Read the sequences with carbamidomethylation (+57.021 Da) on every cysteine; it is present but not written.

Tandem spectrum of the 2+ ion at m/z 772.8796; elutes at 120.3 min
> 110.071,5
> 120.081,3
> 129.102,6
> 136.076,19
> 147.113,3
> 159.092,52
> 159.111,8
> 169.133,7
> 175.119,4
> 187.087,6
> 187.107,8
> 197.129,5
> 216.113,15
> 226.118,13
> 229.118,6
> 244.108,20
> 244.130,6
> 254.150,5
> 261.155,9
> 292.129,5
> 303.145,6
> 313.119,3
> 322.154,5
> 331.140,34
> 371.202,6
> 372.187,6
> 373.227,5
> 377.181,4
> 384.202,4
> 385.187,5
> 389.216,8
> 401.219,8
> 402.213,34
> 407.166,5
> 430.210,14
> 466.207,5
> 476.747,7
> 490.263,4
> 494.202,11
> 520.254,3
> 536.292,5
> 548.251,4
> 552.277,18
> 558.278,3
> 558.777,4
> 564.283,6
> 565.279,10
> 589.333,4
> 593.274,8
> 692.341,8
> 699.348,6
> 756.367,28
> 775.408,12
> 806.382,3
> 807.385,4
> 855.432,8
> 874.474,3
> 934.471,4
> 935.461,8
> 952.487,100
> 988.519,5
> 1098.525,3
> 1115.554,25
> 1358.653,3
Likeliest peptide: VSGWYPVGFYQNK - 99%
PTMs: none; Calculated mass: 1543.7460 Da; Precursor mass error: -0.9 ppm; Explained intensity: 83%; Backbone bonds with an ion: 11 of 12; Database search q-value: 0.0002; Observed mass: 1543.745 Da; Residues the ladder does not order: V1-S2
Ion assignments:
m/z 952.487: y8
m/z 159.092: imm(W)
m/z 331.140: int(SGW)
m/z 402.213: a4
m/z 756.367: y6
m/z 1115.554: y9
m/z 244.108: int(GW)
m/z 136.076: imm(Y)
m/z 552.277: y4
m/z 216.113: int(GW-CO)
m/z 430.210: b4
m/z 226.118: b3-H2O
m/z 494.202: int(SGWY)
m/z 565.279: a5
m/z 261.155: y2
m/z 187.107: b2
m/z 159.111: a2
m/z 389.216: y3
m/z 855.432: y7
m/z 935.461: y8-NH3
m/z 593.274: b5
m/z 401.219: int(PVGF)
m/z 692.341: int(PVGFYQ)
m/z 476.747: y8^2
m/z 169.133: int(PV-CO)
m/z 244.130: b3
m/z 372.187: y3-NH3
m/z 699.348: y5
m/z 564.283: int(PVGFY)
m/z 129.102: y1-H2O
m/z 371.202: y3-H2O
m/z 254.150: int(PVG)
m/z 292.129: int(YQ)
m/z 197.129: int(PV)
m/z 558.777: y9^2 iso1
m/z 558.278: y9^2
m/z 1098.525: y9-NH3
m/z 147.113: y1
m/z 120.081: imm(F)
m/z 1358.653: y11
Likely co-fragmented peptide: IDAEENVWVISDR/2 at m/z 773.38, with y1 175.119, b2 229.118, y4 490.263, y5 589.333, y6 775.408, y7 874.474, y8 988.519

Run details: The sample under study is from Aedes aegypti aegypti. Sample conditions: material: eggshell from mature ovarian follicles; extract: 6 M guanidine hydrochloride extraction, gel band; time: 4 days after blood meal. Protease used: trypsin. MS instrument: Q Exactive Plus.